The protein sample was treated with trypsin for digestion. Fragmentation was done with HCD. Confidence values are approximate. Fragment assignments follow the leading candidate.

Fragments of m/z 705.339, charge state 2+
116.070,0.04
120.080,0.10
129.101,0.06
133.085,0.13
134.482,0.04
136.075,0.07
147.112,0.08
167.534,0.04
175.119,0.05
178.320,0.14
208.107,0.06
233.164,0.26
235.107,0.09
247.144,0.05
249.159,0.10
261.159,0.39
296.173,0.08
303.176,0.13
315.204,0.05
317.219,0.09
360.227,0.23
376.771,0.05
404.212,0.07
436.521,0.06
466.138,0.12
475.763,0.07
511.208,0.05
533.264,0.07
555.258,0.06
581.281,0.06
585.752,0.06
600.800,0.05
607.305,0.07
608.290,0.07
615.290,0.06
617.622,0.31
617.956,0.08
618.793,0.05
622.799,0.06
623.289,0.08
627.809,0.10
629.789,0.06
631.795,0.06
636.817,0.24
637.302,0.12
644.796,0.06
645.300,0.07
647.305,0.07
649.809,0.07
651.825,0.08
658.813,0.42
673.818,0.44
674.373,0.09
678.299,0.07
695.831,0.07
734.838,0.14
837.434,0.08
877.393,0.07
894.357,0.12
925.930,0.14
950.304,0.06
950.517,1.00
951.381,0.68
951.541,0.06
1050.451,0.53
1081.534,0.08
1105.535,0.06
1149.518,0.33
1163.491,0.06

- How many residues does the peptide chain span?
  12 residues in total.

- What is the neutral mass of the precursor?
  Multiplying (m/z − 1.00728) by 2 gives a neutral mass of 1408.663 Da.

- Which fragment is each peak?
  [(175.119, "y1 +R"), (303.176, "y2 +Q"), (894.357, "y7"), (951.381, "y8 +G"), (1050.451, "y9 +V"), (1149.518, "y10 +V"), (261.159, "b2 +IF"), (360.227, "b3 +V"), (233.164, "a2"), (120.080, "F immonium")]

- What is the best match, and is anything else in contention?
  IFVVGSEEMDQR [high]

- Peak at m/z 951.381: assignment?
  The ion y8 accounts for m/z 951.381: the last 8 residues (GSEEMDQR), charge 1+.